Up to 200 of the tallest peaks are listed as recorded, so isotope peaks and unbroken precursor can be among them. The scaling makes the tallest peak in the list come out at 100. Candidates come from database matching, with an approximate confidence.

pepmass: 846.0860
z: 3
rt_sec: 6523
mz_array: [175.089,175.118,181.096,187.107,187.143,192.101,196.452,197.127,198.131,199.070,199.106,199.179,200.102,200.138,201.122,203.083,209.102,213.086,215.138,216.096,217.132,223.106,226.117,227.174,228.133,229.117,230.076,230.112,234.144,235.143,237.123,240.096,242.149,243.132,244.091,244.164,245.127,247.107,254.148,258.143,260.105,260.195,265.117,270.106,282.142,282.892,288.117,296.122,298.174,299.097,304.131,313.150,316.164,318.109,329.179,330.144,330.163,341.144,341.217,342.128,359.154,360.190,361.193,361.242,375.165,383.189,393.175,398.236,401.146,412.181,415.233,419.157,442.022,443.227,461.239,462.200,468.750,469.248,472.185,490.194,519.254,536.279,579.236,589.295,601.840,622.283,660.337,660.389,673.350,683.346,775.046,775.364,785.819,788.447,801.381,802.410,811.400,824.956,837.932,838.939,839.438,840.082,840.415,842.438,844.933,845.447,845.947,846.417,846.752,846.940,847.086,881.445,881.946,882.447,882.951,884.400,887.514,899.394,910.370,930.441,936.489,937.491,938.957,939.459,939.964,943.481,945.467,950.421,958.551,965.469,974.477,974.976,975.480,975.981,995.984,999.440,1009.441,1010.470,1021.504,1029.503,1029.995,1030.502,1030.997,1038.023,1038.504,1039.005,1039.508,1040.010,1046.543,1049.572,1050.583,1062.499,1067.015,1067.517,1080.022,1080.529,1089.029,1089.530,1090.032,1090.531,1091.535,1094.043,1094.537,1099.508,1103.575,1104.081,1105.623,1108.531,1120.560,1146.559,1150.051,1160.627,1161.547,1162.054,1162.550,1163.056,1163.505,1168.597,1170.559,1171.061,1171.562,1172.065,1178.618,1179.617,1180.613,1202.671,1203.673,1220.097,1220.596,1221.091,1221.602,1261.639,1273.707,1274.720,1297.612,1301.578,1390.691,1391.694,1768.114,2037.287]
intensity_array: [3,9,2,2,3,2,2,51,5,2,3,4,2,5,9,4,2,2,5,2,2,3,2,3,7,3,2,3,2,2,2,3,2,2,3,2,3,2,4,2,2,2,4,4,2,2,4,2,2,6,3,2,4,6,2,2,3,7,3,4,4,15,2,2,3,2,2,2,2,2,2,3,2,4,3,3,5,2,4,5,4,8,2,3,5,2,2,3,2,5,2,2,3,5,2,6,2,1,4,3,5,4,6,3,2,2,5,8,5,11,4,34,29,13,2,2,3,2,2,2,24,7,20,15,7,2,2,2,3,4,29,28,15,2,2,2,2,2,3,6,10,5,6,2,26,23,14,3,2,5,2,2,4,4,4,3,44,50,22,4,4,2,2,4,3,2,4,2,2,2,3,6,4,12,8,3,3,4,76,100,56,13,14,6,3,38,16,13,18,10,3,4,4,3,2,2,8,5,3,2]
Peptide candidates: {"PVYTQADSAGRPDELPGVFPYTR": 0.99}
Molecular formula: C114H170N30O36 | Calculated monoisotopic mass: 2535.2394 Da | Intensity explained: 72% | Bond coverage: 17 of 22 | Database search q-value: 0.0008 | Species: Sparus aurata | Order taken from the database: G10-R11, P12-D13, G17-V18, P20-T22
Peak identities: 1171.061 [y21++ isotope] | 1170.559 [y21++] | 1171.562 [y21++ 2nd isotope] | 197.127 [b2] | 1089.530 [y20++ isotope] | 1089.029 [y20++] | 881.445 [y16++] | 974.477 [y18++] | 881.946 [y16++ isotope] | 974.976 [y18++ isotope] | 1038.504 [y19++] | 936.489 [y8] | 1039.005 [y19++ isotope] | 1090.032 [y20++ 2nd isotope] | 938.957 [y17++] | 1220.596 [y22++ isotope] | 939.459 [y17++ isotope] | 360.190 [b3] | 975.480 [y18++ 2nd isotope] | 1039.508 [y19++ 2nd isotope] | 1178.618 [y10] | 882.447 [y16++ 2nd isotope] | 1172.065 [y21++ 3rd isotope] | 1220.097 [y22++] | 1162.054 [y21-NH3++] | 1029.995 [y19-NH3++] | 1221.091 [y22++ 2nd isotope] | 175.118 [y1] | 536.279 [y4] | 1162.550 [y21-NH3++ isotope] | 1390.691 [y12] | 937.491 [y8 isotope] | 939.964 [y17++ 2nd isotope] | 840.415 [prec-NH3+++] | 1179.617 [y10 isotope] | 1029.503 [y19-H2O++] | 802.410 [y14++] | 1030.997 [y19-NH3++ 2nd isotope] | 1049.572 [y9] | 839.438 [y7] | 1030.502 [y19-NH3++ isotope] | 215.138 [EL-CO internal] | 198.131 [b2 isotope] | 683.346 [y5] | 1391.694 [y12 isotope] | 468.750 [y8++] | 519.254 [y4-NH3] | 837.932 [y15++] | 265.117 [YT internal] | 1080.022 [y20-H2O++] | 1090.531 [y20++ 3rd isotope] | 443.227 [b4-H2O] | 254.148 [PGV internal] | 342.128 [PDE internal] | 965.469 [y18-H2O++] | 840.082 [prec-H2O+++] | 1161.547 [y21-H2O++] | 1221.602 [y22++ 3rd isotope] | 461.239 [b4] | 375.165 [YTQ-H2O internal] | 1080.529 [y20-H2O++ isotope] | 1040.010 [y19++ 3rd isotope] | 589.295 [b5] | 1180.613 [y10 2nd isotope] | 230.112 [TQ internal] | 1163.056 [y21-NH3++ 2nd isotope] | 245.127 [FP internal] | 975.981 [y18++ 3rd isotope] | 213.086 [PD internal] | 660.337 [b6] | 361.193 [b3 isotope] | 216.096 [SAG internal] | 882.951 [y16++ 3rd isotope] | 393.175 [YTQ internal] | 247.107 [YT-H2O internal] | 1050.583 [y9 isotope] | 775.364 [b7] | 469.248 [y8++ isotope] | 237.123 [YT-CO internal] | 930.441 [y17-NH3++] | 243.132 [EL internal] | 200.102 [QA internal] | 217.132 [FP-CO internal]

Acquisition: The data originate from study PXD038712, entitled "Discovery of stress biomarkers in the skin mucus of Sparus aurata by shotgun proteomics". This one is from Sparus aurata. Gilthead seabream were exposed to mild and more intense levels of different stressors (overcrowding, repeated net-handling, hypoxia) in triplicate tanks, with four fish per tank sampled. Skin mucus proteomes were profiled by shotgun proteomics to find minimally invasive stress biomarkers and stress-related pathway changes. Sample details: material: skin mucus; treatment: hypoxia. For digestion, trypsin was used. The peptides were measured on Q Exactive.